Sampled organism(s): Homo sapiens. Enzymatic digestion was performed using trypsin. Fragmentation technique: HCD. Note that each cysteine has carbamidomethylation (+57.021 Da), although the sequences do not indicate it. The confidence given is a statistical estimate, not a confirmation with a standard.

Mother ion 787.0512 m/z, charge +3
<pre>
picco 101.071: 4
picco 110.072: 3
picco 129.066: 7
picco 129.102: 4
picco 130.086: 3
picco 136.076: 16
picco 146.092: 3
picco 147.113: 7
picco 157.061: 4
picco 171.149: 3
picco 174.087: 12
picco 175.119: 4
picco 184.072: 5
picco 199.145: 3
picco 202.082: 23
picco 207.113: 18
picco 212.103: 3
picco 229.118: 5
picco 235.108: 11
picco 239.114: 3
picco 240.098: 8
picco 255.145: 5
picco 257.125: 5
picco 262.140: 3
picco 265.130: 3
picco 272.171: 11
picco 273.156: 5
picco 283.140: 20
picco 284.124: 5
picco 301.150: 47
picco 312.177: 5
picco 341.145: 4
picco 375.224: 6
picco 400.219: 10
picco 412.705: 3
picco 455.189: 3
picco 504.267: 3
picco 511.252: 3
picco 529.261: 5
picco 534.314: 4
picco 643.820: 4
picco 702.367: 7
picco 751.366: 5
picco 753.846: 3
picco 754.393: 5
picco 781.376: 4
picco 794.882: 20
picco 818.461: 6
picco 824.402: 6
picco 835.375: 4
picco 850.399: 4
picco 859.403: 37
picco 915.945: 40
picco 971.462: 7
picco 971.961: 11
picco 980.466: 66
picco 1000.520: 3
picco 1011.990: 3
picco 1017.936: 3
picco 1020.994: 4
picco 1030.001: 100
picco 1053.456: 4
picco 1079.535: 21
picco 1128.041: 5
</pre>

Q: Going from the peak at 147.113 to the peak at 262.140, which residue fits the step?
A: Gap: 115.027 | Match: aspartate (D) | Residue mass: 115.027

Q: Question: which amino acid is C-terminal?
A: It is lysine (K).

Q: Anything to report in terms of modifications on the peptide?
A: Nope.

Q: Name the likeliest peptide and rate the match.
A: NSVVEIESSQGQRENPTEIDK (secure)

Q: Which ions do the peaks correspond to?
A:
- imm Q, 101.071
- y1-H2O, 129.102
- y1-NH3, 130.086
- y1, 147.113
- int VV-CO, 171.149
- a2, 174.087
- b2-H2O, 184.072
- int VV, 199.145
- b2, 202.082
- int NP, 212.103
- int VE, 229.118
- y2, 262.140
- a3, 273.156
- b3-H2O, 283.140
- b3-NH3, 284.124
- b3, 301.150
- int ENP, 341.145
- y3, 375.224
- b4, 400.219
- y4, 504.267
- b5-H2O, 511.252
- b5, 529.261
- y11^2, 643.820
- y6, 702.367
- y13^2, 751.366
- p-NH3^3, 781.376
- y14^2, 794.882
- y15-H2O^2, 850.399
- y15^2, 859.403
- y16^2, 915.945
- y17-H2O^2, 971.462
- y17-NH3^2, 971.961
- y17^2, 980.466
- y18-H2O^2, 1020.994
- y18^2, 1030.001
- y19^2, 1079.535

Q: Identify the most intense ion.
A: The peak at m/z 1030.001 is y18^2: the last 18 residues (VEIESSQGQRENPTEIDK), charge 2+.

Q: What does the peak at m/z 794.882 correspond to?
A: The annotation at m/z 794.882 is y14^2, which stands for the last 14 residues (SSQGQRENPTEIDK), charge 2+.